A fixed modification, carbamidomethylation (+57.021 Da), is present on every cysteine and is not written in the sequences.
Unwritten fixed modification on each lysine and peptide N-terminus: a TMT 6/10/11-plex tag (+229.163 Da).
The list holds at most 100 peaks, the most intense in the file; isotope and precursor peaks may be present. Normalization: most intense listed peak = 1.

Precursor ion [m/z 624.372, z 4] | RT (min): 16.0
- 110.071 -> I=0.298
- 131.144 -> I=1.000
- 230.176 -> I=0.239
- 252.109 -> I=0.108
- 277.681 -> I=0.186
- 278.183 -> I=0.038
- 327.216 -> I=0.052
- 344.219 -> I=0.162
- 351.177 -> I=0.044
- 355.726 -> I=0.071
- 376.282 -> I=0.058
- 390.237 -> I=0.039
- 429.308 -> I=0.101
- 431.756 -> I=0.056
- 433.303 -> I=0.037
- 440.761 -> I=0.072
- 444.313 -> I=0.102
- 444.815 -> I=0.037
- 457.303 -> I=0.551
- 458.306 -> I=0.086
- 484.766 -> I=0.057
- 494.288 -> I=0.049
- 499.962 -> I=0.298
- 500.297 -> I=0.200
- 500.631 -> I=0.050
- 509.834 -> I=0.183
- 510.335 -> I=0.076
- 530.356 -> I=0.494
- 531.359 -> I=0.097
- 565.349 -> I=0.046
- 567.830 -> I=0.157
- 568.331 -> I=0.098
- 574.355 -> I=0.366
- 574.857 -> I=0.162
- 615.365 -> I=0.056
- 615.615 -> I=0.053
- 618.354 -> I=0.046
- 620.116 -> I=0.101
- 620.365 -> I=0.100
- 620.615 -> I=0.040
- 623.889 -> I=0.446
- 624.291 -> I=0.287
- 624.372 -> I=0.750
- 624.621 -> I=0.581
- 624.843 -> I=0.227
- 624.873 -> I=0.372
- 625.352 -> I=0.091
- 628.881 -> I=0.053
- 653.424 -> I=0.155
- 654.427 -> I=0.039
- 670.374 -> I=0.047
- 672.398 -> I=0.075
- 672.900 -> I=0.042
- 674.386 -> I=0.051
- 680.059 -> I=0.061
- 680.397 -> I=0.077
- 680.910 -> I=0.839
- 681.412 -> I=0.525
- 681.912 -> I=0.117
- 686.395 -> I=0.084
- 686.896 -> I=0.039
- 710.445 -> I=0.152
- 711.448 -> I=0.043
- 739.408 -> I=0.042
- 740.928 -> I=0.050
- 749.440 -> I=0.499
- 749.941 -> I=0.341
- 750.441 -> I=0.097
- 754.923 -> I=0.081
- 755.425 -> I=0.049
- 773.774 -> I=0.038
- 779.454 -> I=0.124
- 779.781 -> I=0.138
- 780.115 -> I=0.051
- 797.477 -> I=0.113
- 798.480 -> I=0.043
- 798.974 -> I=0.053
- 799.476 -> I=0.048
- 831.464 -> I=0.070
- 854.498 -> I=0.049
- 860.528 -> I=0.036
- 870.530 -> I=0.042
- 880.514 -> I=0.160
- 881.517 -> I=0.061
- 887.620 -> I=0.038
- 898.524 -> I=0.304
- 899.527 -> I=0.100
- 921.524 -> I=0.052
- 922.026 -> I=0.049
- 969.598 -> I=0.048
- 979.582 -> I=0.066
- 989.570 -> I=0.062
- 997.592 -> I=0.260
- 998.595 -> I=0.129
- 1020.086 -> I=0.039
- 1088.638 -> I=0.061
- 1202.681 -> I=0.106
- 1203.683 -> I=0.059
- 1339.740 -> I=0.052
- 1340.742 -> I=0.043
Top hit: NIPVGSTVHNVEMKPGK
Probability correct: 0.99
Mods: only the fixed ones | Elemental formula: C102[13C]12H191N26[15N]3O30S | Monoisotopic mass: 2493.4346 Da | Matched intensity: 78% | Backbone bonds with an ion: 14 of 16 | Organism: Escherichia coli | Order not fixed by the main ion series: P3-V4, N10-V11
Assignments: 376.282 y1 | 433.303 y2 | 530.356 y3 | 887.620 y4 | 444.313 y4 2+ | 509.834 y5 2+ | 574.355 y6 2+ | 680.910 y8 2+ | 749.440 y9 2+ | 499.962 y9 3+ | 798.974 y10 2+ | 921.524 y13 2+ | 680.059 y15 3+ | 344.219 b1 | 457.303 b2 | 653.424 b4 | 710.445 b5 | 797.477 b6 | 898.524 b7 | 997.592 b8 | 567.830 b9 2+ | 674.386 b11 2+ | 565.349 y6-H2O 2+ | 615.365 y7-NH3 2+ | 672.398 y8-NH3 2+ | 740.928 y9-NH3 2+ | 880.514 b7-H2O | 979.582 b8-H2O | 429.308 a2 | 870.530 a7 | 969.598 a8 | 620.116 precursor-NH3 4+ | 624.372 precursor 4+ | 252.109 HN internal | 351.177 VHN internal | 618.354 EMK internal | 110.071 immonium H | 131.144 reporter ion | 444.815 y4 2+ isotope | 458.306 b2 isotope | 500.297 y9 3+ isotope | 500.631 y9 3+ 2nd isotope | 510.335 y5 2+ isotope | 531.359 y3 isotope | 568.331 b9 2+ isotope | 574.857 y6 2+ isotope | 620.365 precursor-NH3 4+ isotope | 620.615 precursor-NH3 4+ 2nd isotope | 624.621 precursor 4+ isotope | 624.873 precursor 4+ 2nd isotope | 654.427 b4 isotope | 672.900 y8-NH3 2+ isotope | 680.397 y15 3+ isotope | 681.412 y8 2+ isotope | 681.912 y8 2+ 2nd isotope | 711.448 b5 isotope | 749.941 y9 2+ isotope | 750.441 y9 2+ 2nd isotope | 798.480 b6 isotope | 799.476 y10 2+ isotope | 881.517 b7-H2O isotope | 899.527 b7 isotope | 922.026 y13 2+ isotope | 998.595 b8 isotope

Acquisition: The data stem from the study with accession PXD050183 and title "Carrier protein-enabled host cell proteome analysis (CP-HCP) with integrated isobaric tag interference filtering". The biological source of the sample is Escherichia coli. Proteolytic enzyme: trypsin. These are HCD spectra acquired on Orbitrap Fusion.